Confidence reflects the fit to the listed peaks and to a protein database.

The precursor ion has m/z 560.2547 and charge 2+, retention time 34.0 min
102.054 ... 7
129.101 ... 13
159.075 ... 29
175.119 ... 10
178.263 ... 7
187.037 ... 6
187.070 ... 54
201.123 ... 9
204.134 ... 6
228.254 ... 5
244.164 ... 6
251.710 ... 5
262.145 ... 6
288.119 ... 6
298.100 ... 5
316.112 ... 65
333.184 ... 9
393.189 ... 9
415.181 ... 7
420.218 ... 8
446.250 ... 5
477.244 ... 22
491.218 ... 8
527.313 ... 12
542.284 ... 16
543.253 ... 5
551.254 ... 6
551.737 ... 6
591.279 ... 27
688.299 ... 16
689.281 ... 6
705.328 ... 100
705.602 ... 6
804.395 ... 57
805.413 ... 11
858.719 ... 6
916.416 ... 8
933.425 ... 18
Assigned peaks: y1 +R = 175.119 | y3 +SA = 333.184 | y4 +S = 420.218 | y5 +G = 477.244 | y6 +N = 591.279 | y7 +N = 705.328 | y8 +V = 804.395 | y9 +E = 933.425 | b2 +DA = 187.070 | b3 +E = 316.112 | b4 +V = 415.181 | y7-NH3 = 688.299 | y9-NH3 = 916.416 | b3-H2O = 298.100 | a2 = 159.075 | a3 = 288.119 | prec-H2O^2 = 551.254 | prec-NH3^2 = 551.737 | imm(E) = 102.054
Candidate sequences:
1. DAEVNNGSSAR - 0.99
Mods: none; Elemental formula: C42H70N16O20; Calculated monoisotopic mass: 1118.4952 Da; Error: -0.3 ppm; Bonds covered: 8 of 10; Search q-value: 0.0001; Neutral mass: 1118.495 Da; Residues the ladder does not order: D1-A2, S9-A10

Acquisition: Recorded for this sample: organism: Saccharomyces cerevisiae. Proteins were cut into peptides with trypsin. Fragmentation method: HCD.